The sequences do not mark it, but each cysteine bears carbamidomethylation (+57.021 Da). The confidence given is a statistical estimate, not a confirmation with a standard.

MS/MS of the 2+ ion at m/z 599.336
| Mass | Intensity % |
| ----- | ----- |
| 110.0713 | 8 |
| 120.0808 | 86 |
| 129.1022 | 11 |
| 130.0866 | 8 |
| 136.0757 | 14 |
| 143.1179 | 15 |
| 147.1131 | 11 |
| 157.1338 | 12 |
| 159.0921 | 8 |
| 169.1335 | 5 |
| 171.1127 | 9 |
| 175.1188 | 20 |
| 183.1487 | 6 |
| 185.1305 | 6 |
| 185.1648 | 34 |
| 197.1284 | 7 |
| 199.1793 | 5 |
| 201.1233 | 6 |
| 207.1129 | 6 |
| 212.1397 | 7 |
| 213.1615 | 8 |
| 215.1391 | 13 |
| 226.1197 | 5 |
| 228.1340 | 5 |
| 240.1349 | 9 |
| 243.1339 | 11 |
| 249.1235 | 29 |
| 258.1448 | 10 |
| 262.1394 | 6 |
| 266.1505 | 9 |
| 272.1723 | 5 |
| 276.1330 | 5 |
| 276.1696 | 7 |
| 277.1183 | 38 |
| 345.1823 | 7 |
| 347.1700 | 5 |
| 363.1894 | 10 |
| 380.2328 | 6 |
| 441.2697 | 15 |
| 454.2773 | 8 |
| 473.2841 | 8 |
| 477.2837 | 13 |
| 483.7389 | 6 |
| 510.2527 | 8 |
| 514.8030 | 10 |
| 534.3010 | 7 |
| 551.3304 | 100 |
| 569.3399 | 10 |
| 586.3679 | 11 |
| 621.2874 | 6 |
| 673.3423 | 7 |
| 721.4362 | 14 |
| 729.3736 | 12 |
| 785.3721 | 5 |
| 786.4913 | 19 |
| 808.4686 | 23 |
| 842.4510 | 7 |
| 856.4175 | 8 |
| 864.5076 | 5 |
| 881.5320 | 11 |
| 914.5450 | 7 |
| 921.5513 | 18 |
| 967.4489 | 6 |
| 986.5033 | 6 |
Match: ELLICPPVTR
Conf.: 90%
Matched intensity: 23%
Bonds covered: 6 of 9
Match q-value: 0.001
Source protein: WD repeat-containing protein 7 (WDR7, Q9Y4E6)
Taxon: Homo sapiens
Observed mass: 1196.657 Da
Stretches of unproven order: E1-L2, P6-V8
Marked peaks: 175.1188 [y1], 215.1391 [a2], 243.1339 [b2], 276.1696 [y2], 454.2773 [y4-H2O], 551.3304 [y5-H2O], 569.3399 [y5], 729.3736 [y6], 842.4510 [y7]

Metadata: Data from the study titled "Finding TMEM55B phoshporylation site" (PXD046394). Derived from Homo sapiens. The study asks how the lysosomal protein TMEM55B responds to oxidative stress, including its interactors, phosphorylation and ubiquitination. GFP-tagged wild-type TMEM55B was pulled down from U2OS cells treated with or without sodium arsenite, and the bound proteins were identified by mass spectrometry. Sample details: strain: U2OS; material: cells; genotype: TMEM55B wild type-GFP expression (adenovirus); treatment: sodium arsenite; dose: 300 µM; time: 2 h; extract: GFP pull-down, gel band, chymotrypsin digest. Instrument: Orbitrap Fusion Lumos, HCD.